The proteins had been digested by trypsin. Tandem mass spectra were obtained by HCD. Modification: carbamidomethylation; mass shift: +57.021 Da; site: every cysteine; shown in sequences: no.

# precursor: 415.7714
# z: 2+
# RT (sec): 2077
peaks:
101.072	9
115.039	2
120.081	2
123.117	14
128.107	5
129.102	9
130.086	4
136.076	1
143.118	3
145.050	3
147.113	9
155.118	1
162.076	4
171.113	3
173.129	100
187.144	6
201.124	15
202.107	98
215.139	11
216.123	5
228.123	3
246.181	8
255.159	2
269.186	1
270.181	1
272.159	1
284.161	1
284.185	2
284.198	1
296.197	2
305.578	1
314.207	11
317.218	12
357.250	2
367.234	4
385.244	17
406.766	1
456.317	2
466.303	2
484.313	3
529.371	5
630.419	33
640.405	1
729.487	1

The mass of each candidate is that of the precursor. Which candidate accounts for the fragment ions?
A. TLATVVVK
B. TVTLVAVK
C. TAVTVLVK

B
Matched b and y fragment ions: 4 for A, 7 for B and 4 for C.

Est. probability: 99%
Interpreted peaks: 129.102 is y1-H2O, 130.086 is y1-NH3, 143.118 is internal VA-CO, 147.113 is y1, 171.113 is internal VA, 173.129 is a2, 187.144 is internal TL-CO, 201.124 is b2, 215.139 is internal TL, 246.181 is y2, 270.181 is internal VAV, 284.161 is b3-H2O, 284.198 is internal LVA, 296.197 is internal VTL-H2O, 314.207 is internal VTL, 317.218 is y3, 385.244 is internal TLVA, 406.766 is precursor-H2O²⁺, 529.371 is y5, 630.419 is y6, 729.487 is y7